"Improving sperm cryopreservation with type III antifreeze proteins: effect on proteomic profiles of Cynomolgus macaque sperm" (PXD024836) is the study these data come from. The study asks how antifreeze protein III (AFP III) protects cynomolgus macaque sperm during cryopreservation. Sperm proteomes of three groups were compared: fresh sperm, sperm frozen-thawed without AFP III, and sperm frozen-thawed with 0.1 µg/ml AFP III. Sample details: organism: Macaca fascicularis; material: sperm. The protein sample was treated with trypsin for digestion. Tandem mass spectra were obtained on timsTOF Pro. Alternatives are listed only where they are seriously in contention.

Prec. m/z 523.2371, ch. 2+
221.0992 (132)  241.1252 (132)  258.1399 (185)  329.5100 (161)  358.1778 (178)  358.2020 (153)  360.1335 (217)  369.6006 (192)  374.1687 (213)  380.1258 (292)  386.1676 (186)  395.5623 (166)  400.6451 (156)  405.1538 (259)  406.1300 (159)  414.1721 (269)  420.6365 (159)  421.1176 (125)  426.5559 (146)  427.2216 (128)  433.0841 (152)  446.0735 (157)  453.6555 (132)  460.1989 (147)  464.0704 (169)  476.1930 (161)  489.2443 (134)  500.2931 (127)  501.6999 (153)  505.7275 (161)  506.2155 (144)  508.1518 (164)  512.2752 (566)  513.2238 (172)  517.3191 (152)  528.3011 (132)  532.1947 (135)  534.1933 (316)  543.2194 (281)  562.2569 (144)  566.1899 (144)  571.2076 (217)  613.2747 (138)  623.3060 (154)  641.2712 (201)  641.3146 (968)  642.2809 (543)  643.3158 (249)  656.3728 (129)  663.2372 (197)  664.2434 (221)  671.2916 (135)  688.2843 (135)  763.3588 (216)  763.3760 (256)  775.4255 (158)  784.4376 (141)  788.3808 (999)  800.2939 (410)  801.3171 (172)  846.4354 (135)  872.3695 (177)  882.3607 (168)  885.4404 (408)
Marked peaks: y4 at 512.28; y5 at 641.31; y6 at 788.38; y7 at 885.44; b3 at 405.15; b4 at 534.19; b5 at 663.24; b6 at 800.29; b6^2 at 400.65; y5-H2O at 623.31; PFE internal at 374.17
Best match: C[Carbamidomethyl]PFEEHVK
Est. probability: 99%
Formula: C46H68N12O14S | Precursor mass error: -9.8 ppm | Share of listed intensity explained: 33% | Backbone bonds with an ion: 6 of 7 | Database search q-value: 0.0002 | Stretches of unproven order: V7-K8